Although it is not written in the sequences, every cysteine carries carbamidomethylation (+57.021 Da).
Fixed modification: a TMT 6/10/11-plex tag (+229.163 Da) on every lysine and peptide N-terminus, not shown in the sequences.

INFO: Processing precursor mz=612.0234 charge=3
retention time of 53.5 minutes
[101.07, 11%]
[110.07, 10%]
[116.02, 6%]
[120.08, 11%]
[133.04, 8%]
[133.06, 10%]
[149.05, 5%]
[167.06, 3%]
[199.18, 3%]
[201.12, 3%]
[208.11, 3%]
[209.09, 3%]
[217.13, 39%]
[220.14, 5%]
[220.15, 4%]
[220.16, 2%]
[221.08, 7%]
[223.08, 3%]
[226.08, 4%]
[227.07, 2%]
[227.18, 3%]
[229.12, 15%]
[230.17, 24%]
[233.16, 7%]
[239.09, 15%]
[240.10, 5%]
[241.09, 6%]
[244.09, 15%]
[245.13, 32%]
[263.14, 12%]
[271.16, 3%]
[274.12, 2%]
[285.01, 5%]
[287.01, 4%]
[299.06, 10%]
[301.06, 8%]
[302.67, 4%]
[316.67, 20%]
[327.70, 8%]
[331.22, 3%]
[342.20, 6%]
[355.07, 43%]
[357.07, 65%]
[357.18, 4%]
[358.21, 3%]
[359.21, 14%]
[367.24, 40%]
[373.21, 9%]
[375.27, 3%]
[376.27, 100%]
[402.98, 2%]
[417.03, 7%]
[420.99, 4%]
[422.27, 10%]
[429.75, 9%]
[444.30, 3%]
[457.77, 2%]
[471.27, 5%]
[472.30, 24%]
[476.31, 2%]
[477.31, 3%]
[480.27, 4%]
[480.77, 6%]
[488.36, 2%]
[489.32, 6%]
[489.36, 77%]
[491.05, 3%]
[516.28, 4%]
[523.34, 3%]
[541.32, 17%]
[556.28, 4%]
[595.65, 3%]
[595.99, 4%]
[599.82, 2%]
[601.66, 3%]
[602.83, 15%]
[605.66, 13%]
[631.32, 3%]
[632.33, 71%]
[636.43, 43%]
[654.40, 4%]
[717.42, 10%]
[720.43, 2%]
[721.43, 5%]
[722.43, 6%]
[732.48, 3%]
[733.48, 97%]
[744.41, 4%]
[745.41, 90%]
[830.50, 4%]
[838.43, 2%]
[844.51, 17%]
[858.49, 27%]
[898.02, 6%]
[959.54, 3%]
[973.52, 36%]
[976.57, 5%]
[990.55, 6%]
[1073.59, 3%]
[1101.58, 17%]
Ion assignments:
  101.07 immonium Q
  120.08 immonium F
  133.04 immonium C(cam)
  199.18 int(LL-CO)
  201.12 int(LD-CO)
  217.13 int(PF-CO)
  227.18 int(LL)
  229.12 int(LD)
  230.17 intact tag
  244.09 int(DQ)
  245.13 int(PF)
  274.12 int(IC)
  331.22 a1
  342.20 int(LLD)
  357.18 int(LDQ)
  358.21 int(PFI)
  359.21 b1
  367.24 y4++
  376.27 y1
  444.30 a2
  472.30 b2
  480.27 y6-NH3++
  489.36 y2
  632.33 b3
  636.43 y3
  717.42 a4
  733.48 y4
  745.41 b4
  830.50 a5
  844.51 y5-NH3
  858.49 b5
  959.54 y6-NH3
  973.52 b6
  976.57 y6
  1073.59 a7
  1101.58 b7
Proposed sequence: EICLLDQPFIK - near certain, 99%
Theoretical neutral mass: 1833.0476 Da | Error: +0.4 ppm | Source protein: Elongation factor Ts (tsf, A0A6P1ZKE4) | Organism: Oceanidesulfovibrio marinus | Measured neutral mass: 1833.048 Da

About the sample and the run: In terms of species, the sample is from Oceanidesulfovibrio marinus. Sample conditions: run type: fraction series; strain: CS1; material: cells. Digestion enzyme: trypsin. Acquired on Q Exactive Plus with HCD.